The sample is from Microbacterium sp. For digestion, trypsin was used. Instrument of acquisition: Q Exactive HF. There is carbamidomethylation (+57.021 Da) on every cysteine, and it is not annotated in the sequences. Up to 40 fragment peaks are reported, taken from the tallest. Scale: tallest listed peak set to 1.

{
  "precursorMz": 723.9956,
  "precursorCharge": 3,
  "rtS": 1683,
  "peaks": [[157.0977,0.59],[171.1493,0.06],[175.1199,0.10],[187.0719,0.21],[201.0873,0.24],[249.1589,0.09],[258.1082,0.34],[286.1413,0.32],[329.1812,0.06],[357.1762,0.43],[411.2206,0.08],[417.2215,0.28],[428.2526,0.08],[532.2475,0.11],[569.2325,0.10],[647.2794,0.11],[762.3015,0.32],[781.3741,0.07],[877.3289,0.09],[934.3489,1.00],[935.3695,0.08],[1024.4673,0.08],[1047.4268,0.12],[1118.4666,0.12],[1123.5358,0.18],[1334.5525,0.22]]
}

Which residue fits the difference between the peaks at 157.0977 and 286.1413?
Gap 129.0436: glutamate (E), residue mass 129.0426.

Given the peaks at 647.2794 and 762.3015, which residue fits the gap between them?
The residue matching the gap of 115.0221 is aspartate (D), residue mass 115.0269.

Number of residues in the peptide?
Number of residues: 21.

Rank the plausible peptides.
VGEAVVSGHTDAIGDDDDNQR
How sure: 0.99
Not ruled out: none close

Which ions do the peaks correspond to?
y1	175.1199
y3	417.2215
y4	532.2475
y5	647.2794
y6	762.3015
y7	877.3289
y8	934.3489
y9	1047.4268
y10	1118.4666
y12	1334.5525
b2	157.0977
b3	286.1413
b4	357.1762
b12	1123.5358
a4	329.1812
internal GE	187.0719
internal EA	201.0873
internal GEA	258.1082